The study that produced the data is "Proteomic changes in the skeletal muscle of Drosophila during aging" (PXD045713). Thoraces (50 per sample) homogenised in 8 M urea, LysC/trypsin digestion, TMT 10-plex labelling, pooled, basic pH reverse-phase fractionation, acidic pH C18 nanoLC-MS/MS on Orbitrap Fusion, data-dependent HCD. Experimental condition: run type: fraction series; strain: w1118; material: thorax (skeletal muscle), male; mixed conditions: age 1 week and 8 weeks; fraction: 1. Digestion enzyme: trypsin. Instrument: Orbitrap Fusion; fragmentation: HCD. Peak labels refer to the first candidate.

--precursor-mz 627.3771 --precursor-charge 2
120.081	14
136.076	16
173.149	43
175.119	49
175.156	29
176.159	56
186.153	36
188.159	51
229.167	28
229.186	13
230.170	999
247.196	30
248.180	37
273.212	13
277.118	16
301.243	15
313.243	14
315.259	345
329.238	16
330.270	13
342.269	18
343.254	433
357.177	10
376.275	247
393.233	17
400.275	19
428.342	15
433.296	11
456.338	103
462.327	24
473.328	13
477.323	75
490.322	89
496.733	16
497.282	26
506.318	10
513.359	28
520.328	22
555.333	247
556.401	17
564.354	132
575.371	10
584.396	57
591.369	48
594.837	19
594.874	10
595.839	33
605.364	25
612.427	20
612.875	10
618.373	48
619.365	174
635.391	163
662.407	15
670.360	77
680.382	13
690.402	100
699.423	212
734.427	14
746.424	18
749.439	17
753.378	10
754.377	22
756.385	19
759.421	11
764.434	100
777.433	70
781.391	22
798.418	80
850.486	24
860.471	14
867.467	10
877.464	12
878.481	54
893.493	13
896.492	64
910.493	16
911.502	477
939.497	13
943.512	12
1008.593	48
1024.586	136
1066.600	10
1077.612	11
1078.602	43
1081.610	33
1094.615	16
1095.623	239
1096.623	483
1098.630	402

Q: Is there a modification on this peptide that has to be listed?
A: Yes, the peptide carries a TMT 6/10/11-plex tag on the N-terminus and a TMT 6/10/11-plex tag on K7.

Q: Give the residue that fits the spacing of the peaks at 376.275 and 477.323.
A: The separation is 101.048, consistent with threonine (T) at residue mass 101.048.

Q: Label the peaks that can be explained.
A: 376.28 [y1], 477.32 [y2], 564.35 [y3], 635.39 [y4], 764.43 [y5], 911.50 [y6], 343.25 [b1], 490.32 [b2], 619.37 [b3], 690.40 [b4], 777.43 [b5], 878.48 [b6], 746.42 [y5-H2O], 893.49 [y6-H2O], 759.42 [b5-H2O], 860.47 [b6-H2O], 315.26 [a1], 462.33 [a2], 591.37 [a3], 662.41 [a4], 749.44 [a5], 850.49 [a6], 618.37 [precursor-H2O++], 120.08 [imm F], 230.17 [cleaved tag]

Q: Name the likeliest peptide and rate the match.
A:
1. [+229.1629]-IFEASTK[+229.1629] (99%)

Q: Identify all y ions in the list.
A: y1, y2, y3, y4, y5 and y6.

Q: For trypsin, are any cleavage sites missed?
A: None present.

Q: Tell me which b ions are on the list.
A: b1, b2, b3, b4, b5 and b6.

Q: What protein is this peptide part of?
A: Venom dipeptidyl peptidase 4 (Dmel\CG11034, Q9VMM2), residues 460 to 466.